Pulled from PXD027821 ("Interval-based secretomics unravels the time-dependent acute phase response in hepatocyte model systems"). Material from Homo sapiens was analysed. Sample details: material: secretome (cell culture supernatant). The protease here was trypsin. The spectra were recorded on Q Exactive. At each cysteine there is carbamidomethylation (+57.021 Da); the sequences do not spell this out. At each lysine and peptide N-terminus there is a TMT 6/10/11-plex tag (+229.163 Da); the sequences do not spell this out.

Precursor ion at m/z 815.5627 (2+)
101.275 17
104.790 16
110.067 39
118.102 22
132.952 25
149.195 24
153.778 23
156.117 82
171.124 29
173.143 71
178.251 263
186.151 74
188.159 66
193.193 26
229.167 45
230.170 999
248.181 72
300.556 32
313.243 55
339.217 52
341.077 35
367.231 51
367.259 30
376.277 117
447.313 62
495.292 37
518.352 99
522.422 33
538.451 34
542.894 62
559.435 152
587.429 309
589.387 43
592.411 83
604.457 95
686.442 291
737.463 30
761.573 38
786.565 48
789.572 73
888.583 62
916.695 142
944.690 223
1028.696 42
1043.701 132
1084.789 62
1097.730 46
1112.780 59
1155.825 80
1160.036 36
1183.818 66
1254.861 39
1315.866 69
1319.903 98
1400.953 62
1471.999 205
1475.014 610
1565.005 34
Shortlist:
- KKPAAAK | 0.99
Modifications: only the fixed ones
Calculated monoisotopic mass: 1629.1113 Da
Precursor mass error: -0.3 ppm
Share of listed intensity explained: 51%
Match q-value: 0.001
Protein match: ADP-ribosylation factor GTPase-activating protein 2 (ARFGAP2, Q8N6H7)
Residues: 216-222
Precursor neutral mass: 1629.111 Da
Peak annotations:
101.275 17 ?
104.790 16 ?
110.067 39 ?
118.102 22 ?
132.952 25 ?
149.195 24 ?
153.778 23 ?
156.117 82 ?
171.124 29 ?
173.143 71 ?
178.251 263 ?
186.151 74 ?
188.159 66 ?
193.193 26 ?
229.167 45 ?
230.170 999 intact tag
248.181 72 ?
300.556 32 ?
313.243 55 ?
339.217 52 ?
341.077 35 ?
367.231 51 ?
367.259 30 ?
376.277 117 y1
447.313 62 y2
495.292 37 ?
518.352 99 y3
522.422 33 ?
538.451 34 ?
542.894 62 ?
559.435 152 a1
587.429 309 b1
589.387 43 y4
592.411 83 b5++
604.457 95 ?
686.442 291 y5
737.463 30 ?
761.573 38 ?
786.565 48 ?
789.572 73 ?
888.583 62 ?
916.695 142 a2
944.690 223 b2
1028.696 42 ?
1043.701 132 y6
1084.789 62 a4
1097.730 46 ?
1112.780 59 b4
1155.825 80 a5
1160.036 36 ?
1183.818 66 b5
1254.861 39 b6
1315.866 69 ?
1319.903 98 ?
1400.953 62 ?
1471.999 205 ?
1475.014 610 ?
1565.005 34 ?